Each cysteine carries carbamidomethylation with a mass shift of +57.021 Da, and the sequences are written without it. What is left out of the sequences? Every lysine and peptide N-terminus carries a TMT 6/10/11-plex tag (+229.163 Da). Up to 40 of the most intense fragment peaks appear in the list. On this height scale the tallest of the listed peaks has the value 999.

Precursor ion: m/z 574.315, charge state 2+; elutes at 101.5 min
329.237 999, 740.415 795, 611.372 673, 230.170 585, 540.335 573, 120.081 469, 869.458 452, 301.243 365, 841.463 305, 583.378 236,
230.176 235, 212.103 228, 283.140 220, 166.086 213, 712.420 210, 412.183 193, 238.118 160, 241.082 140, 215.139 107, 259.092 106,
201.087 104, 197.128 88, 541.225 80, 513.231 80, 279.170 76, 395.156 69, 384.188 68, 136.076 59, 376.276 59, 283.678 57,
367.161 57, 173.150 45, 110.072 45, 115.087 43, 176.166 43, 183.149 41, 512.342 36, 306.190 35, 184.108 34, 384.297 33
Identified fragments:
| m/z | ion |
|---|---|
| 166.086 | y1 +F |
| 279.170 | y2 +I |
| 329.237 | b1 +V |
| 540.335 | b3 +PN |
| 611.372 | b4 +A |
| 740.415 | b5 +E |
| 869.458 | b6 +E |
| 301.243 | a1 |
| 512.342 | a3 |
| 583.378 | a4 |
| 712.420 | a5 |
| 841.463 | a6 |
| 184.108 | int(PN-CO) |
| 201.087 | int(AE) |
| 212.103 | int(PN) |
| 241.082 | int(EE-H2O) |
| 259.092 | int(EE) |
| 283.140 | int(PNA) |
| 412.183 | int(PNAE) |
| 541.225 | int(PNAEE) |
| 120.081 | immonium F |
| 230.170 | intact tag |
Candidate: VPNAEEIF [99%]
Modifications: only the fixed ones
Molecular formula: C50[13C]4H83N10[15N]O16
Intensity explained: 84%
Bond coverage: 6 of 7
Source protein: Threonine--tRNA ligase, mitochondrial (TARS2, Q9BW92)
Organism: Homo sapiens
Residues whose order the peaks leave open: P2-N3

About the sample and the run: This one is from Homo sapiens. The sample: run type: fraction series; material: cells; fraction: 2. Digestion: trypsin. Mass spectrometer Q Exactive HF, fragmentation HCD.